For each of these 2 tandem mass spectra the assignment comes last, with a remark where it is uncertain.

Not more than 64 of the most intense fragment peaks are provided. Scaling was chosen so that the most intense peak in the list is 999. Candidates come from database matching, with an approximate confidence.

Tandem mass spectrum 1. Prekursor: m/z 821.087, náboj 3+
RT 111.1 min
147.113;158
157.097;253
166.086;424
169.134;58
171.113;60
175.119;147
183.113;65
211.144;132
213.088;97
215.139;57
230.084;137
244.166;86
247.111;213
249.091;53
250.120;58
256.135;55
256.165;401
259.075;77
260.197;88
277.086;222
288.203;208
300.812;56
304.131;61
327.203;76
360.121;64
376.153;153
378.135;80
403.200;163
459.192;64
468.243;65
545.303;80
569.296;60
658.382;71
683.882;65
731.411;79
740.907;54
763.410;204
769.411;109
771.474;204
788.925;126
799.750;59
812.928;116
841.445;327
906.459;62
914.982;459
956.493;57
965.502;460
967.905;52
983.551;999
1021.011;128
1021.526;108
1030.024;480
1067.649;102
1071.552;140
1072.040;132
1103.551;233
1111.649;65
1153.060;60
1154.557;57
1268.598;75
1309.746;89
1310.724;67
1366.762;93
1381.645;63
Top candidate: GVVM(ox)ETFGSGNGPTKPDLIQELR 50%; else GVVM(ox)ETFGSGNGPTKPDLLQELR 50%
Explained peaks (top candidate): b2 at 157.097, y1 at 175.119, internal-PD at 213.088, internal-VM(ox) at 247.111, internal-M(ox)E-CO at 249.091, b3 at 256.165, internal-M(ox)E-H2O at 259.075, internal-M(ox)E at 277.086, y2 at 288.203, internal-PTK at 327.203, internal-M(ox)ET-H2O at 360.121, internal-VM(ox)E at 376.153, internal-M(ox)ET at 378.135, b4 at 403.200, b5-CH4SO at 468.243, y4 at 545.303, y5 at 658.382, y12++ at 683.882, y13++ at 740.907, y14++ at 769.411, y6 at 771.474, precursor-CH4SO+++ at 799.750, y15++ at 812.928, y16++ at 841.445, y17-NH3++ at 906.459, y17++ at 914.982, y18-H2O++ at 956.493, y18++ at 965.502, y8 at 983.551, y19-H2O++ at 1021.011, y19++ at 1030.024, y20++ at 1103.551, y9 at 1111.649, y11 at 1309.746, y12 at 1366.762

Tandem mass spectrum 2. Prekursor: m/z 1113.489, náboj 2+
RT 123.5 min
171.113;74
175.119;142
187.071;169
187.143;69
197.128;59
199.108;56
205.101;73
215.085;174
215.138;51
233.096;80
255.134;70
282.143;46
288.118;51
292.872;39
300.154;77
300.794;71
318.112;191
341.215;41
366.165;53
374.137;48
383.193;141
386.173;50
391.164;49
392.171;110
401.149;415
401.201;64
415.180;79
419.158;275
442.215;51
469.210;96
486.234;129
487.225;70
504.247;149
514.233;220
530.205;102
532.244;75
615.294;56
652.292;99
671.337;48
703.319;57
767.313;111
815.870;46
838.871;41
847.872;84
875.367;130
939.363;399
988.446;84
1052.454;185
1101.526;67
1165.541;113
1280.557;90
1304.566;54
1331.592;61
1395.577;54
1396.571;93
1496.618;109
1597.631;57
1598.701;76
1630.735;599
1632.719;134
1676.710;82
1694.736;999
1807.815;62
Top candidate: GEMTLPTTDDLLGDDM(ox)LGC(cam)R 99%
Explained peaks: internal-LG at 171.113, y1 at 175.119, b2 at 187.071, internal-TL-CO at 187.143, internal-TL-H2O at 197.128, internal-PT at 199.108, internal-MT-CO at 205.101, internal-MT-H2O at 215.085, internal-TL at 215.138, internal-MT at 233.096, internal-PTT-H2O at 282.143, internal-PTT at 300.154, b3 at 318.112, a4 at 391.164, y3 at 392.171, b4-H2O at 401.149, internal-PTTD at 415.180, b4 at 419.158, a5 at 504.247, b5-H2O at 514.233, internal-PTTDD at 530.205, b5 at 532.244, y5 at 652.292, y6-CH4SO at 703.319, y6 at 767.313, y15-CH4SO++ at 815.870, y15-H2O++ at 838.871, y15++ at 847.872, y8-CH4SO at 875.367, y8 at 939.363, y9-CH4SO at 988.446, y9 at 1052.454, y10 at 1165.541, y11 at 1280.557, y12-CH4SO at 1331.592, y12 at 1395.577, y13 at 1496.618, y15-CH4SO at 1630.735, y15-H2O at 1676.710, y15 at 1694.736, y16 at 1807.815

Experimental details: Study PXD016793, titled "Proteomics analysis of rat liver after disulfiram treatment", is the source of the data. The analysed material came from Rattus norvegicus. Experimental condition: strain: Sprague-Dawley; material: liver; treatment: none (standard diet alone); dose: 0 mg/kg body weight; medium: standard diet; time: 12 weeks. Protein digestion was performed with trypsin. Run on Q Exactive, fragmented with HCD.